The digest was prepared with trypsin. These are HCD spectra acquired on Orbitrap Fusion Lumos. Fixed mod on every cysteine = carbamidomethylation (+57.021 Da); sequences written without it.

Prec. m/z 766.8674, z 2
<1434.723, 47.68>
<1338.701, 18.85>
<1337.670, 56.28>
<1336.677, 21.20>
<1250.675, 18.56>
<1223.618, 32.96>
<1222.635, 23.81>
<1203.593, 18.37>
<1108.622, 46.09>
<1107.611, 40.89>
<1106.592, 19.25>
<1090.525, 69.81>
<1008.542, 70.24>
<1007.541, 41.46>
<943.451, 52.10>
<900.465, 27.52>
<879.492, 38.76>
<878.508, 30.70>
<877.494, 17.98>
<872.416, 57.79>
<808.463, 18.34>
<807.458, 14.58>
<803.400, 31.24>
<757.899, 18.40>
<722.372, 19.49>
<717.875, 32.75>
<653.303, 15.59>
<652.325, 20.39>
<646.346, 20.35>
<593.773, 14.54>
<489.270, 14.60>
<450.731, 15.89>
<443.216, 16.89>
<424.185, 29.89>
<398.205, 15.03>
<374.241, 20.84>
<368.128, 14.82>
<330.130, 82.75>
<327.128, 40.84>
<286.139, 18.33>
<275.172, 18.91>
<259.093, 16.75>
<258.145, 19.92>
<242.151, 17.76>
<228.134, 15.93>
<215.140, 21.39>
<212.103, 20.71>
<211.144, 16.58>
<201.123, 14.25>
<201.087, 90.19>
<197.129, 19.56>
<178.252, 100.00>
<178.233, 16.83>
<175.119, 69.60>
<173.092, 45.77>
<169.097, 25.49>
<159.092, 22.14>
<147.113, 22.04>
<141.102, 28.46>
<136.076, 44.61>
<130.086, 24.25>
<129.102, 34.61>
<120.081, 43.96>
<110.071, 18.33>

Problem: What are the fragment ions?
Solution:
147.113 y1 +K
275.172 y2 +Q
374.241 y3 +V
489.270 y4 +D
652.325 y5 +Y
872.416 y7 +GY
943.451 y8 +A
1090.525 y9 +F
1203.593 y10 +I
201.087 b2 +AE
330.130 b3 +E
443.216 b4 +I
129.102 y1-H2O
130.086 y1-NH3
258.145 y2-NH3
173.092 a2
120.081 imm. F
136.076 imm. Y

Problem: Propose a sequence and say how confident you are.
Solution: AEEIFAGYYDVQK - very strong

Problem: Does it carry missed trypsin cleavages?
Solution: None were missed.

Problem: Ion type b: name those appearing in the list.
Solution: b2, b3 and b4.